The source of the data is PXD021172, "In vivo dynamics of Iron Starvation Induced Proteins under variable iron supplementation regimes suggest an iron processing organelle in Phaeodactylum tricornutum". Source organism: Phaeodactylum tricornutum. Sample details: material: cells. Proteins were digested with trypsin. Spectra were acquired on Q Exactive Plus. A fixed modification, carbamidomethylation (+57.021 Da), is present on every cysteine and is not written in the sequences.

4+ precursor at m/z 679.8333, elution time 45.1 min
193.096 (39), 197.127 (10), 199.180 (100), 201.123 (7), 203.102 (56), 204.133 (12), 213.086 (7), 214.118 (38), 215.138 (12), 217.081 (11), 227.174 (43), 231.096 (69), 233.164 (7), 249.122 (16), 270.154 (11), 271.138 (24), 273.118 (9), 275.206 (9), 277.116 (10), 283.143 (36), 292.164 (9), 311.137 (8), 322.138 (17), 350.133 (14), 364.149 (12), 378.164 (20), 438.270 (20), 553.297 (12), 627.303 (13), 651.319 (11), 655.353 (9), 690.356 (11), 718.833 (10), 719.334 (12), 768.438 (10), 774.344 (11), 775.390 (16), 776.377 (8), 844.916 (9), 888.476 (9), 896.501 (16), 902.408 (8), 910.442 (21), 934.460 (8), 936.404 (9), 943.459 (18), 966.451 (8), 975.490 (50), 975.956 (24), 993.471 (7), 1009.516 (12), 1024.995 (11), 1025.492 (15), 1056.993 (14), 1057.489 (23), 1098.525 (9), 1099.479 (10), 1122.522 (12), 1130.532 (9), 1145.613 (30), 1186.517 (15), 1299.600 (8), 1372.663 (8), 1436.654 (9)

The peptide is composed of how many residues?
22 residues.

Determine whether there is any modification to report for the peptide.
Yes. Mods: oxidation on M15.

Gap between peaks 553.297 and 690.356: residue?
It works out to 137.059, which fits histidine (H) (residue mass 137.059).

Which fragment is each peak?
275.206 y2, 438.270 y3, 553.297 y4, 690.356 y5, 910.442 y7, 1186.517 y9, 1299.600 y10, 1436.654 y11, 718.833 y11(2+), 1056.993 y17(2+), 1130.532 y18(2+), 227.174 b2, 993.471 y8-CH4SO, 1122.522 y9-CH4SO, 1372.663 y11-CH4SO, 774.344 y12-NH3(2+), 966.451 y16-H2O(2+), 1024.995 y17-CH4SO(2+), 1098.525 y18-CH4SO(2+), 199.180 a2, 273.118 internal-GTN, 322.138 internal-YGT, 378.164 internal-TEF, 719.334 y11(2+) M+1, 1025.492 y17-CH4SO(2+) M+1, 1057.489 y17(2+) M+1

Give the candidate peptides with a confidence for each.
LLTEFYGTNIQHIEM(ox)GYHDYKK
Posterior probability: 0.99
Likely co-fragmented peptide: NVGISLDASNAIGK/2 at m/z 679.87, with 204.133 y2, 214.118 b2, 271.138 b3, 775.390 y8, 888.476 y9, 1145.613 y12